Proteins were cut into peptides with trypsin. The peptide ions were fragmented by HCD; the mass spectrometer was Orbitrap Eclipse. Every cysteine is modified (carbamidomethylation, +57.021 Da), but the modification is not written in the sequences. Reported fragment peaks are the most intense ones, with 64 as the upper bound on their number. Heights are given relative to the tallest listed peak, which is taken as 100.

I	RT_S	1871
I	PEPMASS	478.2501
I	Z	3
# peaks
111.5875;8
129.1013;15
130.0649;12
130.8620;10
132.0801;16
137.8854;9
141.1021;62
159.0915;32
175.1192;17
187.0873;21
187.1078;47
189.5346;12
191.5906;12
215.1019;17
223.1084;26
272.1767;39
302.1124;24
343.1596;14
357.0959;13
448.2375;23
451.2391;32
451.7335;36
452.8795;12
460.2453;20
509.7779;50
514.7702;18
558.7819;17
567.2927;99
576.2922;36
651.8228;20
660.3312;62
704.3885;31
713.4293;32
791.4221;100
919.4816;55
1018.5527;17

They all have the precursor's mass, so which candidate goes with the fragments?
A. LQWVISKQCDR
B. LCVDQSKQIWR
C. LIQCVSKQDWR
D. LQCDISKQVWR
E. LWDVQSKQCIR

LWDVQSKQCIR, option E. Count the b and y ions that match: 2 for A, 2 for B, 2 for C, 2 for D and 11 for E.

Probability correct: 0.99
Interpreted peaks:
Imm-W 159.0915
y1 175.1192
internal DV-CO 187.1078
internal DV 215.1019
a2 272.1767
internal WD 302.1124
internal DVQ 343.1596
y3 448.2375
y7-H2O++ 451.2391
y7-NH3++ 451.7335
y7++ 460.2453
y8++ 509.7779
y9-NH3++ 558.7819
y9++ 567.2927
y4 576.2922
y10-NH3++ 651.8228
y10++ 660.3312
y5 704.3885
y6 791.4221
y7 919.4816
y8 1018.5527